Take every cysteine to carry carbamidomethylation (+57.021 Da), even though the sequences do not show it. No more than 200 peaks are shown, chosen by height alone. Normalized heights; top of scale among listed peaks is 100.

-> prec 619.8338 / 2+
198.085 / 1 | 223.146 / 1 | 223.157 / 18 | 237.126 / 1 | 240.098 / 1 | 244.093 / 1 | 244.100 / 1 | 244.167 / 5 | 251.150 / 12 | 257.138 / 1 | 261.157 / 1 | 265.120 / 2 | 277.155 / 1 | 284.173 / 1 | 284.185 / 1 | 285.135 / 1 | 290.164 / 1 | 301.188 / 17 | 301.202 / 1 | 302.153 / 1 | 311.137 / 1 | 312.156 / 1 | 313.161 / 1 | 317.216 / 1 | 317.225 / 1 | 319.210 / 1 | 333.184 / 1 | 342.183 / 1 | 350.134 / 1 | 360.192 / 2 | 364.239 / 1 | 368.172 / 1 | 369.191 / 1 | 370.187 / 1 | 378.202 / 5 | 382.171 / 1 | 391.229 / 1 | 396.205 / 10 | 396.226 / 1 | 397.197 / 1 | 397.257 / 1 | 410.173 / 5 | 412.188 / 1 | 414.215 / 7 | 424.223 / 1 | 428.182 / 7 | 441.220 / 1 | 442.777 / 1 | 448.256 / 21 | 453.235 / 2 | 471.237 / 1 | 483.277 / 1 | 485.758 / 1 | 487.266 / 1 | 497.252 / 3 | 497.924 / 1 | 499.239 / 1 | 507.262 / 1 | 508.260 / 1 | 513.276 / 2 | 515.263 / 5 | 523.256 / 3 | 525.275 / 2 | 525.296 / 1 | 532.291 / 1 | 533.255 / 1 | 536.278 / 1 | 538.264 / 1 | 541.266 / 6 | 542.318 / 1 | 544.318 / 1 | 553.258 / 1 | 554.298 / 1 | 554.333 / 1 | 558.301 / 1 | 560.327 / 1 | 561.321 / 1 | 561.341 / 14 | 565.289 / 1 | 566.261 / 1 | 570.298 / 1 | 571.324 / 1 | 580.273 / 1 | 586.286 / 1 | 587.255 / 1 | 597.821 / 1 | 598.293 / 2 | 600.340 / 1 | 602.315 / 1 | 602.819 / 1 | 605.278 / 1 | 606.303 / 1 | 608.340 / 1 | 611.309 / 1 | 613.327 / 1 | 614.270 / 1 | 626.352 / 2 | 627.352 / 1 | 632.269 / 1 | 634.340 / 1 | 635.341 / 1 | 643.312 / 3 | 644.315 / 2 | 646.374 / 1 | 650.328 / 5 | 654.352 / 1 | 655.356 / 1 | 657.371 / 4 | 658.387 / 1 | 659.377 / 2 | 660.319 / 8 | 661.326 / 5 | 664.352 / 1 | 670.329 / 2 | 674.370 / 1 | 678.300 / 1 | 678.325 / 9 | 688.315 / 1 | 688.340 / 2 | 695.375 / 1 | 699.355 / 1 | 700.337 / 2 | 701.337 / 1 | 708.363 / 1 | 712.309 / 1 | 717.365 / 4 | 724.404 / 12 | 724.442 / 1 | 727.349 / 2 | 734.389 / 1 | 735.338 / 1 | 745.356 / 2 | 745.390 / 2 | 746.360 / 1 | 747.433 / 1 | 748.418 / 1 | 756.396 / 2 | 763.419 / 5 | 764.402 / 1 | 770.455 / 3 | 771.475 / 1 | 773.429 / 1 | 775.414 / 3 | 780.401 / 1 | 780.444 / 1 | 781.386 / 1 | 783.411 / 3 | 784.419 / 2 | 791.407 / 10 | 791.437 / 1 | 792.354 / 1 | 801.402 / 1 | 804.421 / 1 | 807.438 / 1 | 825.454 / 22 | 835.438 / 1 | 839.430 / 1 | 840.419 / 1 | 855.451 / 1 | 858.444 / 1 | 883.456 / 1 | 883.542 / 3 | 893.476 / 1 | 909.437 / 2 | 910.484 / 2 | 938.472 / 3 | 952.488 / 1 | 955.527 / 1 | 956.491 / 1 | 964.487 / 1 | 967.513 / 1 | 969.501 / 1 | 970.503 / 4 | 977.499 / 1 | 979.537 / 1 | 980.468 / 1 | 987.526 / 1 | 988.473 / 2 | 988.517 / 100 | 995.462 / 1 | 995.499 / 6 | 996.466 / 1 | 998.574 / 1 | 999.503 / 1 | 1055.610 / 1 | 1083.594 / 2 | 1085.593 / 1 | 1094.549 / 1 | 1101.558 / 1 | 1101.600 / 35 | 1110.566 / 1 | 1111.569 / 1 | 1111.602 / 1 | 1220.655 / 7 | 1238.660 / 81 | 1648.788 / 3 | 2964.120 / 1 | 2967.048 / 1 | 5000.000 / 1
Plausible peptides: {"HIYTYLFGPK": 0.99}
Mods: none
Theoretical neutral mass: 1237.6495 Da
Intensity explained: 74%
Backbone bonds with an ion: 8 of 9
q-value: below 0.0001
Order not shown by the fragments: P9-K10
Fragment matches:
244.167  y2+
301.188  y3+
448.256  y4+
561.341  y5+
724.404  y6+
825.454  y7+
988.517  y8+
1101.600  y9+
251.150  b2+
414.215  b3+
515.263  b4+
678.325  b5+
791.407  b6+
396.205  b6++
938.472  b7+
995.499  b8+
544.318  y5-NH3+
807.438  y7-H2O+
970.503  y8-H2O+
485.758  y8-H2O++
1083.594  y9-H2O+
497.252  b4-H2O+
660.319  b5-H2O+
977.499  b8-H2O+
223.157  a2+
487.266  a4+
650.328  a5+
763.419  a6+
910.484  a7+
1238.660  p+
265.120  internal YT
277.155  internal IY
302.153  internal FGP
360.192  internal IYT-H2O
378.202  internal IYT
410.173  internal YTY-H2O
424.223  internal YLF
428.182  internal YTY
525.275  internal TYLF
541.266  internal IYTY
661.326  b5-H2O+ iso1

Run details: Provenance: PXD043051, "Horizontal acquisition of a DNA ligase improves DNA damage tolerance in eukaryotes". The origin of the sample is Adineta vaga. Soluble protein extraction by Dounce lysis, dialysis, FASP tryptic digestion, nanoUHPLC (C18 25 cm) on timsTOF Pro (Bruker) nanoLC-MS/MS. Recorded for this sample: material: whole animal soluble protein extract. The proteins underwent trypsin digestion. Spectrometer: timsTOF Pro.